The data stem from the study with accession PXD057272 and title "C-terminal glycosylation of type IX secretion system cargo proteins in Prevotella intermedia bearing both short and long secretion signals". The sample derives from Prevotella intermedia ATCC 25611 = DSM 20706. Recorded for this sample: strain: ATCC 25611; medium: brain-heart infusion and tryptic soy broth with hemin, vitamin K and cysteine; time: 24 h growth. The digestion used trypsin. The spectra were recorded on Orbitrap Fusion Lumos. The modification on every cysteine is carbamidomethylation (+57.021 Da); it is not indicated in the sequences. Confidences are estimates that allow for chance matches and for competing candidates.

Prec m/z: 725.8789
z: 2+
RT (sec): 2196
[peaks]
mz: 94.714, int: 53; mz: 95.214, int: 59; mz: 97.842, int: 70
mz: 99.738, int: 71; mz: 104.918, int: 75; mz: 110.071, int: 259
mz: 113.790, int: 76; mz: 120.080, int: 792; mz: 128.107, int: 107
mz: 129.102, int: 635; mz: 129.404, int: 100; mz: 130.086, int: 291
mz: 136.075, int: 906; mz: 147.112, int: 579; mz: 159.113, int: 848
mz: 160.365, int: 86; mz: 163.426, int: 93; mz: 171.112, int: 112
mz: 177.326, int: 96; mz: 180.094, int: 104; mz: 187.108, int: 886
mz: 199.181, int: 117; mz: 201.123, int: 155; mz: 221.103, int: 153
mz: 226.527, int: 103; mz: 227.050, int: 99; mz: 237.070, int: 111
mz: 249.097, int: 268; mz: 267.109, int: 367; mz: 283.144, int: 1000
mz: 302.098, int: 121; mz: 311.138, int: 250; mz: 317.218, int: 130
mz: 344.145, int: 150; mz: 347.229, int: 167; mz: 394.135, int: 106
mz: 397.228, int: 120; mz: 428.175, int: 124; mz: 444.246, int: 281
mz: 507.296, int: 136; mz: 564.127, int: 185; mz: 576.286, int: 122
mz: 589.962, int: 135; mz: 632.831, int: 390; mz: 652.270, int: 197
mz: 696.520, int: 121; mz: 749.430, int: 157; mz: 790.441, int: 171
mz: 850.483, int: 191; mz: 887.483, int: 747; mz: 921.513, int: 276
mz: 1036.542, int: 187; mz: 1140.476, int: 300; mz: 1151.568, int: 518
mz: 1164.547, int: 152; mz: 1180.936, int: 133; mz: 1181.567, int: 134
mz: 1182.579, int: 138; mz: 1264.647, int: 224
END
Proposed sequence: SVLDDATNKW[+3.9949]GIK
Certainty: 0.90
Other candidates: nothing close
Precursor mass error: -2.1 ppm
Cleavages seen: 9 of 12
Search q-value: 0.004
Observed mass: 1449.743 Da
Order taken from the database: S1-V2, N8-K9, G11-I12
Explained peaks:
129.102 → y_1-H2O
130.086 → y_1-NH3
147.112 → y_1
159.113 → a_2
187.108 → b_2
302.098 → int. DDA
317.218 → y_3
344.145 → int. LDD
507.296 → y_4
576.286 → y_10++
632.831 → y_11++
749.430 → y_6
850.483 → y_7
921.513 → y_8
1036.542 → y_9
1151.568 → y_10
1264.647 → y_11